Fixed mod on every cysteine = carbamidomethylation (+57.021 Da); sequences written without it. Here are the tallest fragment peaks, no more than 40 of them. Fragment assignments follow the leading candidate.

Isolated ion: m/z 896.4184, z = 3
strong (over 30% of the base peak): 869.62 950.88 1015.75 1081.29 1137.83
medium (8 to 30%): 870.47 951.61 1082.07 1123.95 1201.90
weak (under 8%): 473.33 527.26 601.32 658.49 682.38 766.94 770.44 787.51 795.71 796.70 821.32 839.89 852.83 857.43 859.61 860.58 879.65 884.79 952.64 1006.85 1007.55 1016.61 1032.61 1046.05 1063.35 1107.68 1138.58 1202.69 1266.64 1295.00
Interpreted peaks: 473.33 -> y3 +YYK, 951.61 -> y7, 869.62 -> y14^2, 950.88 -> y15^2 +Y, 1015.75 -> y16^2 +E, 1081.29 -> y17^2 +M, 1137.83 -> y18^2 +L, 1201.90 -> y19^2 +Q, 1295.00 -> y21^2 +GE, 658.49 -> b6, 787.51 -> b7 +E, 770.44 -> b7-17, 766.94 -> b13-18^2, 952.64 -> y7 M+1
Best match: VGEQLMEYPPYDKGEPFYAYYK (90%)
PTMs: none
Formula: C128H175N25O37S
Precursor error: +1.2 ppm
Intensity explained: 77%
Backbone bonds with an ion: 9 of 21
Source protein: Acetyltransferase, GNAT family protein (NWMN_1331, A0A0H3KGF0)
Protein positions: 144-165
Measured neutral mass: 2686.233 Da

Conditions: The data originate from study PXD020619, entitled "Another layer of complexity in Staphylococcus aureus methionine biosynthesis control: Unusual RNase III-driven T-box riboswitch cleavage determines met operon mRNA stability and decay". Source organism: Staphylococcus aureus subsp. aureus str. Newman. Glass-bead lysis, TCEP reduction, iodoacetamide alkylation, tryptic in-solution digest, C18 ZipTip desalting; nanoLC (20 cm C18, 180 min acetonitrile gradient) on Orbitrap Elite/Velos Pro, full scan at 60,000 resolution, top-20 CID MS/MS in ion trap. Digestion enzyme: trypsin. Dissociation method: CID. The fragment scans are low resolution (about ±0.5 m/z).